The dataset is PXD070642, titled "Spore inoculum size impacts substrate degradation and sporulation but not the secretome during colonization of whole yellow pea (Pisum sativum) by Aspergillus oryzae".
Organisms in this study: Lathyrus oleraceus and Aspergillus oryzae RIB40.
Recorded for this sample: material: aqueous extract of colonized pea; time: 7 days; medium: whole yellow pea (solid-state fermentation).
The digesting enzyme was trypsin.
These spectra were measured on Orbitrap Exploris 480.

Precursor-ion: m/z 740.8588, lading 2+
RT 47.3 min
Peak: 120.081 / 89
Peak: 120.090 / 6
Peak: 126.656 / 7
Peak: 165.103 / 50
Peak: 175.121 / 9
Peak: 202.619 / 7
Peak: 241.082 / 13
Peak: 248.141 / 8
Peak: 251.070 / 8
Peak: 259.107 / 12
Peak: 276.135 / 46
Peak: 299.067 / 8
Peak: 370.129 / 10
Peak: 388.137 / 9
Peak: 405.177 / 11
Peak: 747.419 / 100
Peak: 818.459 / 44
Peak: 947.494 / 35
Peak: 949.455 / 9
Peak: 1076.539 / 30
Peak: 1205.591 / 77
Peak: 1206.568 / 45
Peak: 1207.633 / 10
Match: FQEEEAPSGFIAR (99%)
Mods: none
Monoisotopic mass: 1479.6994 Da
Intensity explained: 73%
Cleavages seen: 6 of 12
Protein: Rho GDP-dissociation inhibitor (AO090026000700, Q2UEA4)
Location: 174-186
Protein's organism: Aspergillus oryzae
Stretches of unproven order: F1-Q2, P7-A12
Peak identities: 120.08 (F immonium), 175.12 (y1), 248.14 (a2), 259.11 (b2-NH3), 276.14 (b2), 388.14 (EEE internal), 405.18 (b3), 747.42 (y7), 818.46 (y8), 947.49 (y9), 1076.54 (y10), 1205.59 (y11)